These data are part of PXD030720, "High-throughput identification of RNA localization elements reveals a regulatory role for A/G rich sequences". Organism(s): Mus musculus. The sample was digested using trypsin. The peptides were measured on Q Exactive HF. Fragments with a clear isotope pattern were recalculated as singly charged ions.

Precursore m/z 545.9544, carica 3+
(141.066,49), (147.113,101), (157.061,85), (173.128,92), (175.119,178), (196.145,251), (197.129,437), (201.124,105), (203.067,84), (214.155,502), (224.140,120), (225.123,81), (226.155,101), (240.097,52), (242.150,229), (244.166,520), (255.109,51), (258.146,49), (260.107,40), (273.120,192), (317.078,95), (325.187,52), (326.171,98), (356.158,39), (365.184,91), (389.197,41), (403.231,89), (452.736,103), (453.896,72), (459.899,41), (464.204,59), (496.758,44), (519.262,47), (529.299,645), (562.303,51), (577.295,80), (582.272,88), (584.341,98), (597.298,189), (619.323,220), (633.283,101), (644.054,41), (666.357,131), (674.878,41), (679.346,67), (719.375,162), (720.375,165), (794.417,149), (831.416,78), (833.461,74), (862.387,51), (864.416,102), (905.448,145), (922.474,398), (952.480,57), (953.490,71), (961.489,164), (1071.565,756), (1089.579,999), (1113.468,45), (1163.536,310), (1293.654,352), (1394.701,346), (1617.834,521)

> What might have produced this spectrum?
{"QLTGNTVQQHPSTPK": 0.99}

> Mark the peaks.
y1 = 147.113, a2 = 214.155, b2-H2O = 224.140, b2-NH3 = 225.123, y2-H2O = 226.155, b2 = 242.150, y2 = 244.166, internal TGN-H2O = 255.109, internal TGN = 273.120, b3-H2O = 325.187, b3-NH3 = 326.171, y7-NH3++ = 389.197, y8-H2O++ = 452.736, y5 = 529.299, b6-H2O = 597.298, y6 = 666.357, y7 = 794.417, y8-NH3 = 905.448, y8 = 922.474, b9-H2O = 952.480, y12 = 1293.654, y13 = 1394.701

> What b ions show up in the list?
b2.

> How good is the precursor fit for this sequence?
That is an error of +2.3 ppm, since the calculated m/z is 545.9532.